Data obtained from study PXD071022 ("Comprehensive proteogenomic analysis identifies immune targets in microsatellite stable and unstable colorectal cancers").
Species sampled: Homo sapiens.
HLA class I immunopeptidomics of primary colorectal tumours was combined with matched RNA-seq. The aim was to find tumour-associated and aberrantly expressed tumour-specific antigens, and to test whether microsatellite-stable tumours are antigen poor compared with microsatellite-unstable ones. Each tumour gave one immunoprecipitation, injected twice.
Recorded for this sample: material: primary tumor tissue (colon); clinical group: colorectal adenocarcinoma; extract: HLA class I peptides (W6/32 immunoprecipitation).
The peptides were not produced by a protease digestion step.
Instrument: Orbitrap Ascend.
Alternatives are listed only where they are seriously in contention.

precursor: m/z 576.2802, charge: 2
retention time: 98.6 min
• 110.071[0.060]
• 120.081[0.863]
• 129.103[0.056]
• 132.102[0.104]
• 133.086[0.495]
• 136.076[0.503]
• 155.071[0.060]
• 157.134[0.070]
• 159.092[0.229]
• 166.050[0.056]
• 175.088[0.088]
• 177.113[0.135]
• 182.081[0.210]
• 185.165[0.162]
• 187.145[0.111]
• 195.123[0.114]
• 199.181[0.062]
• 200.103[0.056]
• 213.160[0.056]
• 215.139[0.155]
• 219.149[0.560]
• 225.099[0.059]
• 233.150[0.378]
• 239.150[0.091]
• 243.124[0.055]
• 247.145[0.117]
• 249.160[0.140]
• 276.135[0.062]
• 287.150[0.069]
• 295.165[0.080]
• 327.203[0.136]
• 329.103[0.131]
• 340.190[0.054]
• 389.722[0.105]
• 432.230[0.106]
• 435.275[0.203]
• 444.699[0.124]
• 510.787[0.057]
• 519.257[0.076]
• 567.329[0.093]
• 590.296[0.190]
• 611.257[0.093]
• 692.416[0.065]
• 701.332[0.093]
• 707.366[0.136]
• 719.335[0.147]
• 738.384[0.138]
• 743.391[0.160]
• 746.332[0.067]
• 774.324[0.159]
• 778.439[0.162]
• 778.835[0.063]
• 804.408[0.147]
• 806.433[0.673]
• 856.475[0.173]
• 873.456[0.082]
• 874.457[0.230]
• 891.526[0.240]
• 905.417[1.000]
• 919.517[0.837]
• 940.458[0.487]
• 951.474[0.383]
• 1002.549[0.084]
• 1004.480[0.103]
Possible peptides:
  FVWEASHYL: 0.99
Mods: none; Calculated mass: 1150.5447 Da; Precursor mass error: +1.0 ppm; Intensity explained: 35%; Bond coverage: 8 of 8; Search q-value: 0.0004; Protein: DNA-directed RNA polymerase, mitochondrial (POLRMT, O00411); Location: 1024-1032; Observed mass: 1150.546 Da; Order not shown by the fragments: none
Annotation:
132.102,y1 +L
295.165,y2 +Y
432.230,y3 +H
519.257,y4 +S
590.296,y5 +A
719.335,y6 +E
905.417,y7 +W
1004.480,y8 +V
247.145,b2 +FV
701.332,y6-18
219.149,a2
110.071,immonium H
120.081,immonium F
136.076,immonium Y
159.092,immonium W